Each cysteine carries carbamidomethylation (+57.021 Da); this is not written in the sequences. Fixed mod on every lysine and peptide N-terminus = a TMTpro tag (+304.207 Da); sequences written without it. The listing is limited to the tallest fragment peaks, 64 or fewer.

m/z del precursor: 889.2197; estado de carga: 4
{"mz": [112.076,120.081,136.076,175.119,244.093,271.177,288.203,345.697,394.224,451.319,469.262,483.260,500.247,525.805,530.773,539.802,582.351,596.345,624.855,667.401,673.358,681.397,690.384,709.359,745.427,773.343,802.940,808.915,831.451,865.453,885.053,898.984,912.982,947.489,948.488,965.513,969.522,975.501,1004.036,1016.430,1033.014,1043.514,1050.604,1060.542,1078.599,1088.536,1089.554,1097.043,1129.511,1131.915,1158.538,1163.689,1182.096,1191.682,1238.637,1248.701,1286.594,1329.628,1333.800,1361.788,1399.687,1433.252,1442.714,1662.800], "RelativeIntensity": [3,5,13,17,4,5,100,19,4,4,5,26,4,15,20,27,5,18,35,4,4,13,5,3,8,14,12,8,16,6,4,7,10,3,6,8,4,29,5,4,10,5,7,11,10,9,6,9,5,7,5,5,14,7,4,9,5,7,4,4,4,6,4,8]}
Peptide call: RNDFQLIGIQDGYLSLLQDSGEVREDLR
Confidence: 99%
Modifications: only the fixed ones
Formula: C148[13C]7H250N42[15N]2O51
Calculated mass: 3552.8497 Da
Explained intensity: 84%
Bonds covered: 15 of 27
From protein: Eukaryotic translation initiation factor 5A-1 (EIF5A, P63241)
Protein positions: 86-113
Taxon: Homo sapiens
Neutral mass: 3552.850 Da
Residues whose order the peaks leave open: R1-D3, F4-Q5, S15-D19, S20-E22, V23-D26
Fragment annotation:
175.119  y1
288.203  y2
394.224  y6++
1060.542  y9
530.773  y9++
808.915  y14++
865.453  y15++
975.501  y17++
1033.014  y18++
1097.043  y19++
1182.096  y21++
1238.637  y22++
690.384  b3
345.697  b3++
965.513  b5
483.260  b5++
1078.599  b6
539.802  b6++
1191.682  b7
596.345  b7++
1248.701  b8
624.855  b8++
1361.788  b9
681.397  b9++
745.427  b10++
802.940  b11++
831.451  b12++
912.982  b13++
969.522  b14++
1089.554  b26+++
271.177  y2-NH3
1043.514  y9-NH3
1158.538  y10-NH3
1286.594  y11-NH3
1399.687  y12-NH3
1088.536  y19-NH3++
673.358  b3-NH3
948.488  b5-NH3
1004.036  b15-H2O++
1050.604  a6
1163.689  a7
1333.800  a9
244.093  int(QD)
500.247  int(VRED)
120.081  Imm-F
136.076  Imm-Y

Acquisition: The specimen is from Homo sapiens. Sample conditions: strain: HEC-50B; material: cells; time: 12 days culture; extract: phosphopeptides (Fe-NTA enrichment); mixed conditions: wild type and MAPK14 knockout, 2D monolayer and 3D spheroid; fraction: 3. Digested with trypsin. Note that the data were acquired on Orbitrap Exploris 480 with HCD fragmentation.